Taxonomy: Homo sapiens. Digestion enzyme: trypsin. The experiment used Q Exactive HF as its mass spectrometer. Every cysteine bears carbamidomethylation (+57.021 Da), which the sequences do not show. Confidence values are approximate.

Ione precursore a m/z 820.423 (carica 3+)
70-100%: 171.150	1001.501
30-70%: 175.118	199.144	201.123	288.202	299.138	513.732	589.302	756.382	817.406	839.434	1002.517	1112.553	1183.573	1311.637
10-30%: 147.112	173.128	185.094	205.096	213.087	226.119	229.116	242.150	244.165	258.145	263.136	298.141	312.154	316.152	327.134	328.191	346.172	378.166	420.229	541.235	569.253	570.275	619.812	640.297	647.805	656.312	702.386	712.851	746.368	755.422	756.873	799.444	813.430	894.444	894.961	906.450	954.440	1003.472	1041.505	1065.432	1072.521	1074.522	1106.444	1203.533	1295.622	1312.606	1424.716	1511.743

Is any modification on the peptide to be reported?
No modification to report.

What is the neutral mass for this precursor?
Take the m/z, subtract 1.00728, multiply what remains by 3, and you get 2458.247 Da.

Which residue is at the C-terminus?
The residue is arginine (R).

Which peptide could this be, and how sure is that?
{"VVESTGVYLSIQAASDHISAGAQR": 0.99}

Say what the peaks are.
[(175.118, "y1"), (589.302, "y6"), (702.386, "y7"), (839.434, "y8"), (420.229, "y8(2+)"), (1041.505, "y10"), (1112.553, "y11"), (1183.573, "y12"), (1311.637, "y13"), (656.312, "y13(2+)"), (1424.716, "y14"), (1511.743, "y15"), (756.382, "y15(2+)"), (894.444, "y17(2+)"), (199.144, "b2"), (328.191, "b3"), (647.805, "y13-NH3(2+)"), (817.406, "b8-H2O"), (171.150, "a2"), (258.145, "internal-TGV")]

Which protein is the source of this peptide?
Glyceraldehyde-3-phosphate dehydrogenase, testis-specific (GAPDHS, O14556), residues 166 to 189.

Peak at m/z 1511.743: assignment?
Identity of m/z 1511.743: y15 - the last 15 residues (SIQAASDHISAGAQR), charge 1+.

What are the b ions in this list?
b2 and b3.

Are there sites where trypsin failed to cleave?
None were missed.